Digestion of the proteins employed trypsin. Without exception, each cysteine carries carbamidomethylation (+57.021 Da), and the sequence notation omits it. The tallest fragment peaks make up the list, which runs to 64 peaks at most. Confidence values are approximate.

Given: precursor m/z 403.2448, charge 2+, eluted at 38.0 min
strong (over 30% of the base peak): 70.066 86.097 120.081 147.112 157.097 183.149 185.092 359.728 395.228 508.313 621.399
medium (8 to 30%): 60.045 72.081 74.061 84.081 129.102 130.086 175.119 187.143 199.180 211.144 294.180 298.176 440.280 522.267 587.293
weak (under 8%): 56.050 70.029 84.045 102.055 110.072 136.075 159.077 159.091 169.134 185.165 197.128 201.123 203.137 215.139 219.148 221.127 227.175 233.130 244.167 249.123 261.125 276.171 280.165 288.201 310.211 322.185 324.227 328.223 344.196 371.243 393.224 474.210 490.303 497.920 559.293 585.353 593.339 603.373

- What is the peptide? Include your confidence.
  SPIITFK (prob. 0.99)

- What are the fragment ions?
  147.11 → y(1)
294.18 → y(2)
395.23 → y(3)
508.31 → y(4)
621.40 → y(5)
359.73 → y(6)²⁺
185.09 → b(2)
298.18 → b(3)
129.10 → y(1)-H2O
130.09 → y(1)-NH3
276.17 → y(2)-H2O
490.30 → y(4)-H2O
280.17 → b(3)-H2O
60.05 → a(1)
157.10 → a(2)
183.15 → int. PI-CO
187.14 → int. IT-CO
197.13 → int. IT-H2O
199.18 → int. II-CO
211.14 → int. PI
215.14 → int. IT
221.13 → int. TF-CO
227.18 → int. II
249.12 → int. TF
310.21 → int. IIT-H2O
324.23 → int. PII
328.22 → int. IIT
70.07 → Imm-P
74.06 → Imm-T
84.08 → Imm-K-NH3
86.10 → Imm-L/I
120.08 → Imm-F

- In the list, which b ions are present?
  b2 and b3.

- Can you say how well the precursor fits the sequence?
  The theoretical m/z is 403.2445, which gives an error of +0.6 ppm.

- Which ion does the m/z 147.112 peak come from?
  Assignment for m/z 147.112: y(1), i.e. the last residue (K), charge 1+.